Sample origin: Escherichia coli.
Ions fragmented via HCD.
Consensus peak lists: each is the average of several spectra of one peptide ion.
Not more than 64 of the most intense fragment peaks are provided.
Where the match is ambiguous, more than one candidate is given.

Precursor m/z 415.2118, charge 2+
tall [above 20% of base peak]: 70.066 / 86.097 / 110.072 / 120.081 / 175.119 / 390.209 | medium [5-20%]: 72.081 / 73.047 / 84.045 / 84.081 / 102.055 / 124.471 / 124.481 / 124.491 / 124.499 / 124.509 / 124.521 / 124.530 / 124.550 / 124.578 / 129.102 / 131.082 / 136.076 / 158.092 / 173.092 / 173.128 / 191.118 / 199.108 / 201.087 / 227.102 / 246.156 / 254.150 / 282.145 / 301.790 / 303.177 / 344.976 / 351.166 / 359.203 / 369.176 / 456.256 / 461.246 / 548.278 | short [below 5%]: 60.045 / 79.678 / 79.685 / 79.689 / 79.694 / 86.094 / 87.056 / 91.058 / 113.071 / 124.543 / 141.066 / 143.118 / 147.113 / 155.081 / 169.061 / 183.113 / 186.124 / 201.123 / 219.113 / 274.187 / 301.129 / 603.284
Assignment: Q[-17.0265]GISASGAR
How sure: firm
Mods: cyclisation to pyroglutamate on Q1 | Calculated mass: 828.4090 Da | Cleavages seen: 7 of 8 | Protein match: Membrane-bound lysozyme inhibitor of C-type lysozyme (mliC, P28224)
Peak annotations: 60.045 [immonium S] | 84.045 [a1] | 86.097 [immonium L/I] | 141.066 [a2] | 158.092 [y1-NH3] | 169.061 [b2] | 175.119 [y1] | 246.156 [y2] | 254.150 [a3] | 282.145 [b3] | 303.177 [y3] | 351.166 [b4-H2O] | 369.176 [b4] | 390.209 [y4] | 461.246 [y5] | 548.278 [y6]